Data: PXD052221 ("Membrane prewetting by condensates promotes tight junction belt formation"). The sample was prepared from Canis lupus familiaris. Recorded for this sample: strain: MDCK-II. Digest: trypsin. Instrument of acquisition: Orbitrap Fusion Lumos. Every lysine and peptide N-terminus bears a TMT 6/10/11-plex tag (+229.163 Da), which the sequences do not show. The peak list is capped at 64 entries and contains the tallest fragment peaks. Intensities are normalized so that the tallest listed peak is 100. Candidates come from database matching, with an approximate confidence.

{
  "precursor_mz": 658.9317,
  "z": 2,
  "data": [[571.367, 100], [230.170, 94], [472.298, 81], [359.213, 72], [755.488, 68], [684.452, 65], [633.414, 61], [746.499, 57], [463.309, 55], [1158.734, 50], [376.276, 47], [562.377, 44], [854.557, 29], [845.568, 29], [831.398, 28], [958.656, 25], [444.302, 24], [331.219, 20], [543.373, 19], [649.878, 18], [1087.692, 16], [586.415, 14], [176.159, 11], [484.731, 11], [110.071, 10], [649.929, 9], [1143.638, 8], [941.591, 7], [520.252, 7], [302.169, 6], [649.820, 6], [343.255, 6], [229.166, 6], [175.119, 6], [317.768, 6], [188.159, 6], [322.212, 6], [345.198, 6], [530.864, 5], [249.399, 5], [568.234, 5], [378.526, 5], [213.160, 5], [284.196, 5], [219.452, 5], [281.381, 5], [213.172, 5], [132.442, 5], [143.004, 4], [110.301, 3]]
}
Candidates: {"ELVLAVSK": "confident"}
Mods: only the fixed ones | Formula: C55[13C]8H111N11[15N]2O16 | Calculated mass: 1315.8481 Da | Error: +0.6 ppm | Cleavages seen: 7 of 7 | Neutral mass: 1315.849 Da | Residues the ladder does not order: none
Fragment assignments:
ion	m/z
LV internal	213.160
tag ion	230.170
VLA internal	284.196
a1	331.219
b1	359.213
y1	376.276
a2	444.302
y2	463.309
b2	472.298
a3	543.373
y3	562.377
b3	571.367
y4	633.414
prec-H2O(2+)	649.929
b4	684.452
y5	746.499
b5	755.488
y6	845.568
b6	854.557
b7	941.591
y7	958.656